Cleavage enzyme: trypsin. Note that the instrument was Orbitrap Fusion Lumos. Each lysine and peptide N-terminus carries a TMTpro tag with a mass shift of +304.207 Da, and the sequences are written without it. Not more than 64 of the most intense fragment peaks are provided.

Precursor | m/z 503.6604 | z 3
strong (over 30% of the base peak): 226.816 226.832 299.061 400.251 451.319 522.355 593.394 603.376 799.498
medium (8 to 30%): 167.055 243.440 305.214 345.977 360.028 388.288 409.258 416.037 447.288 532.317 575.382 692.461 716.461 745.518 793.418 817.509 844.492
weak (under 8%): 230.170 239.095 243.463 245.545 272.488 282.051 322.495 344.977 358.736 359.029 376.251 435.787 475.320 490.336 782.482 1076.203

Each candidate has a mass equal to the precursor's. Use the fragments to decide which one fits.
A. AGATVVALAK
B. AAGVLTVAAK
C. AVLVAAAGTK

AAGVLTVAAK, labeled B.

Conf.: confident, 99%
Peak identities: b4 at 603.376, y1 at 451.319, y2 at 522.355, y3 at 593.394, b6-H2O at 799.498, b5 at 716.461, b6 at 817.509, y4 at 692.461, intact tag at 305.214, y3-H2O at 575.382, b2 at 447.288, b1 at 376.251